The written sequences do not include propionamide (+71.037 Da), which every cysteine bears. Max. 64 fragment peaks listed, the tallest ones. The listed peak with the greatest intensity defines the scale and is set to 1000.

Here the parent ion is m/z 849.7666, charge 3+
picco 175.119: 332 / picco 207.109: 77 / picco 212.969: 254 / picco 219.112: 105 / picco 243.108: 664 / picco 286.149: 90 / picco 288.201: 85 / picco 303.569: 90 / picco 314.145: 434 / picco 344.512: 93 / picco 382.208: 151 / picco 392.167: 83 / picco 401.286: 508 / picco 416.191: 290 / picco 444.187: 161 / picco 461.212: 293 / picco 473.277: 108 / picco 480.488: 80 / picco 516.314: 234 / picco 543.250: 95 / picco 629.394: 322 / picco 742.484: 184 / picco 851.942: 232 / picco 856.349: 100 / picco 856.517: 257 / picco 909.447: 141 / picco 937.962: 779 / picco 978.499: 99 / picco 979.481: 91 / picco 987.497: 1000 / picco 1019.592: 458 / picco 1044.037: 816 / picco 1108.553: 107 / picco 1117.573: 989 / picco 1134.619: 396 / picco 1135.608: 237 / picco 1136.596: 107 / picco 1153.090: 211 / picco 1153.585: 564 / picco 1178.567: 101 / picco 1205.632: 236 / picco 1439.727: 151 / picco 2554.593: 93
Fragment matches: 175.119 (y1), 219.112 (int(AF)), 243.108 (b3), 286.149 (a4), 288.201 (y2), 314.145 (b4), 401.286 (y3), 444.187 (b5-NH3), 461.212 (b5), 516.314 (y4), 629.394 (y5), 742.484 (y6), 856.517 (y7), 909.447 (y15²⁺), 937.962 (y16²⁺), 978.499 (y17-H2O²⁺), 987.497 (y17²⁺), 1019.592 (y8), 1044.037 (y18²⁺), 1108.553 (b11), 1117.573 (y19²⁺), 1134.619 (y9), 1153.090 (y20²⁺), 1153.585 (y20²⁺ M+1), 1205.632 (y10), 1439.727 (y12)
Plausible peptides: {"GGQAFIVGDQISFADYNLLDLLR plus a sodium ion in place of a proton (+21.982 Da), site not determined": "fairly high"}

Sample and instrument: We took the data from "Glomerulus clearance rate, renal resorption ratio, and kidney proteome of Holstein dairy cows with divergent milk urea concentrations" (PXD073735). Organism of origin: Bos taurus. The sample: strain: German Holstein; material: kidney cortex and medulla; medium: total mixed ration, 15% crude protein. Peptides were produced with trypsin as the protease. MS/MS acquired on Q Exactive HF.